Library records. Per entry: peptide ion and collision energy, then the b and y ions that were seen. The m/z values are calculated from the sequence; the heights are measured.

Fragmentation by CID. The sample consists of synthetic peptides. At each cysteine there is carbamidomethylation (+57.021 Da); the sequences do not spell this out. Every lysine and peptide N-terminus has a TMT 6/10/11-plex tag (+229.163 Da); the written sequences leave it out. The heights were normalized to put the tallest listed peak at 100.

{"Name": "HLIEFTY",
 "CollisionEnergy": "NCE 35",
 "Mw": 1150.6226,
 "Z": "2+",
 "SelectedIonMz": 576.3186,
 "peaks": [[485.782, 100, "b6++"], [435.258, 53, "b5++"], [869.508, 47, "b5"], [722.440, 36, "b4"], [593.397, 33, "b3"], [283.129, 24, "y2"], [361.724, 23, "b4++"], [559.240, 11, "y4"], [430.197, 9, "y3"], [480.313, 8, "b2"], [970.556, 8, "b6"], [182.081, 5, "y1"], [367.229, 3, "b1"], [672.324, 2, "y5"], [785.408, 2, "y6"]]}

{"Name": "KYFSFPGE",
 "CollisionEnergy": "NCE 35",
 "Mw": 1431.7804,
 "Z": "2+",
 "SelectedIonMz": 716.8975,
 "peaks": [[566.334, 100, "b5++"], [1131.660, 37, "b5"], [643.371, 27, "b7++"], [492.800, 26, "b4++"], [302.135, 25, "y3"], [449.203, 16, "y4"], [984.592, 11, "b4"], [614.860, 10, "b6++"], [587.428, 8, "b1"], [897.560, 7, "b3"], [750.491, 3, "b2"], [536.235, 1, "y5"]]}

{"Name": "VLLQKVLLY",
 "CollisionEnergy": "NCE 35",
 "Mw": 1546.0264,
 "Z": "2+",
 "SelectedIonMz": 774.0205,
 "peaks": [[683.465, 100, "b4"], [626.941, 94, "b7++"], [570.399, 37, "b6++"], [520.865, 22, "b5++"], [1218.802, 10, "y8"], [329.239, 7, "b1"], [442.323, 7, "b2"], [555.407, 6, "b3"], [992.634, 6, "y6"], [1105.718, 6, "y7"], [864.576, 5, "y5"], [507.318, 3, "y4"], [1040.723, 1, "b5"], [1139.792, 1, "b6"]]}

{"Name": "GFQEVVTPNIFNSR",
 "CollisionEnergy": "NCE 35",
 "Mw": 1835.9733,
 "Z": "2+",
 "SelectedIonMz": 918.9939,
 "peaks": [[847.442, 100, "y7"], [691.361, 99, "b4"], [790.430, 91, "b5"], [889.498, 88, "b6"], [990.546, 82, "b7"], [1047.558, 75, "y9"], [948.490, 69, "y8"], [1146.627, 59, "y10"], [562.319, 31, "b3"], [1275.669, 31, "y11"], [1403.728, 21, "y12"], [434.260, 19, "b2"], [1314.725, 16, "b10"], [523.262, 13, "y4"], [1201.641, 11, "b9"], [1550.796, 11, "y13"], [1662.869, 8, "b13"], [636.346, 7, "y5"], [1461.794, 7, "b11"], [287.192, 6, "b1"], [376.194, 5, "y3"], [1575.837, 5, "b12"], [750.389, 3, "y6"], [524.283, 2, "y9++"], [262.151, 1, "y2"]]}

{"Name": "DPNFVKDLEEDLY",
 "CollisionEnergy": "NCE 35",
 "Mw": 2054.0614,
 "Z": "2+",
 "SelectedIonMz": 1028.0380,
 "peaks": [[880.959, 100, "b11++"], [937.501, 31, "b12++"], [637.861, 30, "b7++"], [758.924, 12, "b9++"], [1710.879, 12, "y12"], [345.197, 11, "b1"], [823.445, 11, "b10++"], [694.403, 5, "b8++"], [580.347, 4, "b6++"], [802.430, 4, "b5"], [703.361, 3, "b4"], [1253.646, 3, "y8"], [1274.714, 3, "b7"], [896.388, 2, "y7"], [1159.688, 2, "b6"], [1352.715, 2, "y9"], [556.293, 1, "b3"], [855.943, 1, "y12++"]]}

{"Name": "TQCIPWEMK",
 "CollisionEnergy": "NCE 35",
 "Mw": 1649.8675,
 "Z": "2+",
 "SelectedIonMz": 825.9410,
 "peaks": [[919.491, 100, "y5"], [376.276, 47, "y1"], [732.391, 45, "b4"], [619.307, 38, "b3"], [507.316, 21, "y2"], [1144.566, 13, "b7"], [636.359, 11, "y3"], [1032.575, 9, "y6"], [459.276, 6, "b2"], [596.806, 6, "y7++"], [1192.606, 6, "y7"], [1275.606, 6, "b8"], [331.218, 4, "b1"], [1015.523, 4, "b6"], [1320.664, 4, "y8"]]}

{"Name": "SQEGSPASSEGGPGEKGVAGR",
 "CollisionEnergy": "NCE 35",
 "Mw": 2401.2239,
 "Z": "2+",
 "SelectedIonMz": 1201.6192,
 "peaks": [[816.525, 100, "y6"], [1684.882, 91, "y16"], [1213.685, 90, "y11"], [1828.935, 66, "y18"], [1586.713, 64, "b15"], [1114.563, 53, "b20++"], [574.303, 49, "b3"], [914.971, 49, "y18++"], [1587.829, 45, "y15"], [718.357, 43, "b5"], [886.447, 43, "b7"], [1189.553, 34, "b10"], [1303.596, 32, "b12"], [1099.642, 31, "y9"], [1429.760, 31, "y13"], [1771.914, 31, "y17"], [1156.664, 26, "y10"], [1246.575, 25, "b11"], [445.261, 23, "b2"], [1050.534, 22, "b18++"], [631.325, 18, "b4"], [842.944, 18, "y16++"], [1516.792, 16, "y14"], [1957.978, 16, "y19"], [973.479, 15, "b8"], [758.899, 13, "y14++"], [1043.522, 13, "y20++"], [945.568, 10, "y7"], [1943.971, 10, "b16"], [459.267, 9, "y5"], [1342.728, 9, "y12"], [1060.511, 6, "b9"], [1457.671, 6, "b14"], [607.346, 5, "y11++"], [1002.589, 5, "y8"], [972.489, 2, "b16++"], [979.492, 1, "y19++"]]}

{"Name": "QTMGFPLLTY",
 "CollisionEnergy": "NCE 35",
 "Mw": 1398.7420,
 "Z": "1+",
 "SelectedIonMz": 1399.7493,
 "peaks": [[794.407, 100, "b5"], [1117.628, 73, "b8"], [1218.675, 59, "b9"], [1004.544, 49, "b7"], [647.338, 26, "b4"], [590.317, 15, "b3"], [891.460, 8, "b6"], [459.276, 6, "b2"], [606.350, 4, "y5"], [1042.528, 2, "y9"], [753.418, 1, "y6"]]}

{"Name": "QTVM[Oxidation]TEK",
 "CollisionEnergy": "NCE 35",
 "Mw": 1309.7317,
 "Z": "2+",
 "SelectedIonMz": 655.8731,
 "peaks": [[376.276, 100, "y1"], [558.345, 87, "b3"], [606.366, 76, "y3"], [358.229, 71, "b1"], [953.518, 70, "y6"], [505.318, 61, "y2"], [459.276, 57, "b2"], [935.471, 50, "b6"], [753.401, 36, "y4"], [852.470, 27, "y5"], [477.262, 26, "y6++"], [705.380, 24, "b4"], [806.428, 21, "b5"], [377.204, 19, "y4++"], [426.739, 1, "y5++"]]}

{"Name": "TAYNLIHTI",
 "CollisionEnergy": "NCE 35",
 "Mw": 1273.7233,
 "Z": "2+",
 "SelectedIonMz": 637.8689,
 "peaks": [[905.529, 100, "b6"], [521.798, 62, "b7++"], [572.322, 60, "b8++"], [792.445, 29, "b5"], [370.208, 19, "y3"], [679.361, 9, "b4"], [565.318, 3, "b3"], [1042.588, 3, "b7"], [233.150, 2, "y2"], [483.293, 2, "y4"], [402.255, 1, "b2"], [596.377, 1, "y5"]]}

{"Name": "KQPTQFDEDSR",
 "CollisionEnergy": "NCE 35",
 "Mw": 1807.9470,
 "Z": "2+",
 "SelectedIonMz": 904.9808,
 "peaks": [[1547.811, 100, "b9"], [1303.741, 75, "b7"], [715.487, 46, "b2"], [1094.475, 46, "y9"], [587.428, 41, "b1"], [506.221, 35, "y4"], [262.151, 31, "y2"], [774.409, 29, "b9++"], [652.374, 26, "b7++"], [716.895, 14, "b8++"], [817.925, 11, "b10++"], [1041.646, 10, "b5"], [1222.533, 9, "y10"], [1432.784, 9, "b8"], [768.316, 7, "y6"], [1188.714, 7, "b6"], [1634.843, 7, "b10"], [377.178, 6, "y3"], [621.247, 5, "y5"], [997.422, 4, "y8"], [521.326, 3, "b5++"], [594.861, 3, "b6++"], [913.587, 3, "b4"], [812.539, 1, "b3"]]}

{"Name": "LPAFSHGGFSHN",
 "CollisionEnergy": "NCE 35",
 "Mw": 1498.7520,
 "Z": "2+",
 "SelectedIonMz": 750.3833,
 "peaks": [[684.357, 100, "b11++"], [343.254, 98, "b1"], [1157.512, 77, "y11"], [618.263, 33, "y6"], [572.311, 29, "b9++"], [615.827, 29, "b10++"], [882.503, 28, "b6"], [1143.615, 27, "b9"], [658.413, 26, "b4"], [939.525, 15, "b7"], [498.777, 14, "b8++"], [579.260, 14, "y11++"], [996.546, 14, "b8"], [561.242, 13, "y5"], [511.344, 12, "b3"], [842.354, 11, "y8"], [357.152, 9, "y3"], [270.120, 8, "y2"], [1230.647, 8, "b10"], [989.422, 7, "y9"], [504.220, 6, "y4"], [441.755, 5, "b6++"], [440.307, 4, "b2"], [470.266, 4, "b7++"], [530.733, 3, "y10++"], [378.165, 2, "y7++"], [1060.459, 2, "y10"], [755.322, 1, "y7"]]}

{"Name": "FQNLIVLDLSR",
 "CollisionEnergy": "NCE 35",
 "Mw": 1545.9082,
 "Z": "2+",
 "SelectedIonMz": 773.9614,
 "peaks": [[1172.688, 100, "b8"], [375.235, 73, "y3"], [845.508, 48, "b5"], [944.577, 38, "b6"], [732.424, 32, "b4"], [1170.684, 24, "y10"], [619.340, 21, "b3"], [1057.661, 19, "b7"], [505.297, 18, "b2"], [815.499, 18, "y7"], [702.414, 17, "y6"], [377.239, 15, "b1"], [1042.625, 14, "y9"], [603.346, 10, "y5"], [928.583, 10, "y8"], [490.262, 9, "y4"], [1285.772, 8, "b9"], [1372.804, 7, "b10"], [262.151, 1, "y2"]]}

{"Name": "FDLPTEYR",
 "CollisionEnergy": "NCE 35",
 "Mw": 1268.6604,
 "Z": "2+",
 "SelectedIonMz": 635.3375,
 "peaks": [[492.266, 100, "b2"], [778.409, 92, "y6"], [932.493, 91, "b6"], [338.182, 84, "y2"], [605.350, 31, "b3"], [665.325, 12, "y5"], [893.436, 11, "y7"], [1095.556, 10, "b7"], [803.450, 9, "b5"], [377.239, 6, "b1"], [568.273, 1, "y4"], [702.402, 1, "b4"]]}